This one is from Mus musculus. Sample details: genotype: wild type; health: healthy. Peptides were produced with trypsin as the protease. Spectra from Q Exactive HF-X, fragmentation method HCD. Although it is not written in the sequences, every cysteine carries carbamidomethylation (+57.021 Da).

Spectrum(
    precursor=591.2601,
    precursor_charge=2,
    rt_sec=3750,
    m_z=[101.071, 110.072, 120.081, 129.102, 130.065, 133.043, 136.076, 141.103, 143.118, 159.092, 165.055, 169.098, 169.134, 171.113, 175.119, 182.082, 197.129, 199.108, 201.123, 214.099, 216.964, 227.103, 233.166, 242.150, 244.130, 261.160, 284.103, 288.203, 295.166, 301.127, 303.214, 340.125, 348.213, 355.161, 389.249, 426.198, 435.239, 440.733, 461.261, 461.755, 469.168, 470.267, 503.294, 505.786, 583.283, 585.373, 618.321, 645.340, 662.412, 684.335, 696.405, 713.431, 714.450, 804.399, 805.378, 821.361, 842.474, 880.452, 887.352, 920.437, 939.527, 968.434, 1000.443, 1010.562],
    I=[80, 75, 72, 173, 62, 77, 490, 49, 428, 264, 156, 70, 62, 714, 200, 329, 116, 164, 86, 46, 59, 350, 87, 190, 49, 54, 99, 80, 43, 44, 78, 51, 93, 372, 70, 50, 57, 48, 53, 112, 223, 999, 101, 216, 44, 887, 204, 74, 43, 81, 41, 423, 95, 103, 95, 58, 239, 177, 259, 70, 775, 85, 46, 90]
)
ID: DSHEPTYGIY [high]
Formula: C53H72N12O19
Explained intensity: 14%
Protein match: Large ribosomal subunit protein mL38 (Mrpl38, Q8K2M0)
Residues: 371-380
Taxon: Mus musculus
Measured neutral mass: 1180.506 Da
Ion assignments: 182.082 (y1); 295.166 (y2); 340.125 (b3); 469.168 (b4); 887.352 (b8); 1000.443 (b9); 110.072 (imm(H)); 136.076 (imm(Y))
Looks chimeric with: GLAPEQPVTLR/2 at m/z 590.84, with 171.113 (b2); 175.119 (y1); 242.150 (b3); 288.203 (y2); 389.249 (y3); 585.373 (y5); 713.431 (y6); 842.474 (y7); 939.527 (y8); 1010.562 (y9)